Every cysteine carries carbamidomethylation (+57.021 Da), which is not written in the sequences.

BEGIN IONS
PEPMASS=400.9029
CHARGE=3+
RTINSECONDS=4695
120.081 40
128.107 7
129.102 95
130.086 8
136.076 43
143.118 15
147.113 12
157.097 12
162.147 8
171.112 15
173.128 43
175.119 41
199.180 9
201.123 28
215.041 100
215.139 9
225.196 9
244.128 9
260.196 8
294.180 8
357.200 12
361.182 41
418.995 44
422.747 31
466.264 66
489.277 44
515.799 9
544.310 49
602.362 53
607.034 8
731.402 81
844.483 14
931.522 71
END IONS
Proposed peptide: LGVSLELKGER, high
Modifications: none
Calculated mass: 1199.6874 Da
Precursor error: -0.4 ppm
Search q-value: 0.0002
Protein match: Small ribosomal subunit protein uS4 (rpsD, B9L6T8)
Position in protein: 15-25
Neutral mass: 1199.687 Da
Annotation:
175.119  y1+
361.182  y3+
489.277  y4+
602.362  y5+
731.402  y6+
844.483  y7+
422.747  y7++
931.522  y8+
466.264  y8++
515.799  y9++
544.310  y10++
171.112  b2+
357.200  y6-H2O++
143.118  a2+
129.102  internal-GV-CO
157.097  internal-GV
173.128  internal-SL-CO
201.123  internal-SL
244.128  internal-GVS

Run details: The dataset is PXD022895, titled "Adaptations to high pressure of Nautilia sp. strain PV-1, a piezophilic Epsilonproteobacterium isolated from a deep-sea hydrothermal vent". Taxon: Nautilia sp. PV-1. Conditions of this sample: strain: PV-1; material: cells; genome: NZ_CP026530. Protease used: trypsin. Note that the instrument was Q Exactive HF.